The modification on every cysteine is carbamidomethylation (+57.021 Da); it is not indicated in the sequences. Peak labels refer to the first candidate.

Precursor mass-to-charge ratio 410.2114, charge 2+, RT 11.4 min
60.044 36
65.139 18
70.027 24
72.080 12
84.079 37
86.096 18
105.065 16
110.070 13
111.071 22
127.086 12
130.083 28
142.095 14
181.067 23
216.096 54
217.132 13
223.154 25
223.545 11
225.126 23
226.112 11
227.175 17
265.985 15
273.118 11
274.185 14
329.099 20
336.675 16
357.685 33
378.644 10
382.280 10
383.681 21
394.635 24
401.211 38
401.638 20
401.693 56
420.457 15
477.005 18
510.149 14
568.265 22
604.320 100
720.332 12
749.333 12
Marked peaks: {"y5+": 604.320, "precursor-NH3++": 401.693, "b2+": 216.096, "precursor-H2O++": 401.211, "a1+": 60.044, "immonium L/I": 86.096, "y2+": 274.185, "immonium V": 72.080, "b3+": 273.118}
Leading candidate: SQGCIVR 55%
Measured neutral mass: 818.408 Da

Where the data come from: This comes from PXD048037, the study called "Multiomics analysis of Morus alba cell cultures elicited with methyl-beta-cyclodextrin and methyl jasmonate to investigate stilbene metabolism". Species sampled: Morus alba. Recorded for this sample: material: suspension culture cells; extract: total protein, phenol extraction, tryptic digest. Digestion protease: trypsin. Spectra were acquired by CID fragmentation; the instrument was 6550 iFunnel Q-TOF LC/MS.